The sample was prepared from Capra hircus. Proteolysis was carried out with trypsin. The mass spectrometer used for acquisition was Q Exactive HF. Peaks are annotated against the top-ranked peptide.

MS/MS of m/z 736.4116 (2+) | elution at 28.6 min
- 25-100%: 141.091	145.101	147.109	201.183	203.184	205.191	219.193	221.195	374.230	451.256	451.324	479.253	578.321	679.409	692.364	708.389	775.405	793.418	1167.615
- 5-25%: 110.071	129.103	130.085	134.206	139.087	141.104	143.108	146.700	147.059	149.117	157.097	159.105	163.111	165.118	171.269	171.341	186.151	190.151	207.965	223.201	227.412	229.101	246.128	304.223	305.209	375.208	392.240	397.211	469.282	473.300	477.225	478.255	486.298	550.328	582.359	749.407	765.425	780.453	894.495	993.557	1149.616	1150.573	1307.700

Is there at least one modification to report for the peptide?
Yes. To be listed: an iTRAQ 8-plex tag on the N-terminus, propionamide on C1 and an iTRAQ 8-plex tag on K7.

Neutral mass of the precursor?
1470.809 Da [(m/z − 1.00728) × 2].

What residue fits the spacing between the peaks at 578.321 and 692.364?
The gap is 114.043, which matches asparagine (N), residue mass 114.043.

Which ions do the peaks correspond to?
451.324 [y(1)]; 582.359 [y(2)]; 679.409 [y(3)]; 780.453 [y(4)]; 894.495 [y(5)]; 993.557 [y(6)]; 479.253 [b(1)]; 578.321 [b(2)]; 692.364 [b(3)]; 793.418 [b(4)]; 775.405 [b(4)-H2O]; 451.256 [a(1)]; 550.328 [a(2)]; 305.209 [cleaved tag]

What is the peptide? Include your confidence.
[+304.2054]-C[+71.0371]VNTPMK[+304.2054], 0.90

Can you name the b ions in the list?
b1, b2, b3 and b4.